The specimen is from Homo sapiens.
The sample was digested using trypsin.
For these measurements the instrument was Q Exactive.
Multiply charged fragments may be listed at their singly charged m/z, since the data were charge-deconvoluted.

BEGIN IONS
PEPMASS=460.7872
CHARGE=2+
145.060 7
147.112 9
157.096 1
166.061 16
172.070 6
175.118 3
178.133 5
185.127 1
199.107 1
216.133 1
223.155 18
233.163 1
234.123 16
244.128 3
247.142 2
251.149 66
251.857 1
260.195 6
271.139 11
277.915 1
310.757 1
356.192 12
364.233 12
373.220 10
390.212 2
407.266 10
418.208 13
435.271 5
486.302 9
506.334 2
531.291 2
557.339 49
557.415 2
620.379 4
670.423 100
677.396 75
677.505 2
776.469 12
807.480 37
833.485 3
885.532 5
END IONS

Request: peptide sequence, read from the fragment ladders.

The precursor, m/z 460.7872 with charge state 2+, has neutral mass 919.560 Da.

We read the y series from the C-terminus, starting from water plus a proton (19.018):
y1 175.118: +156.100 = R
y3 373.220: +198.102 = a mass that would fit P + T
y4 486.302: +113.082 = L/I
y5 557.339: +71.037 = A
y6 670.423: +113.084 = L/I
y7 807.480: +137.057 = H
Last y -> MH+ (whole peptide): 113.09 = L/I

b series | from N-terminus | start H+ (1.007):
b2 251.149: +250.142 = a mass that would fit H + L/I
b3 364.233: +113.084 = L/I
b4 435.271: +71.038 = A

The steps fix LHLAL<gap 198.102>R, where a mass stands for residues that they leave open. L = Leu or Ile.

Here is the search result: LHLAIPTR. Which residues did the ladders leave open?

Gap 198.102 -> PT (198.100)
Total: 919.560 Da calculated, 919.560 Da from the precursor.

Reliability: 99%
Explained peaks:
y1 175.118
internal-LA 185.127
internal-PT 199.107
a2 223.155
b2 251.149
y3-NH3 356.192
b3 364.233
y3 373.220
b4 435.271
y4 486.302
y5 557.339
y6 670.423
y7 807.480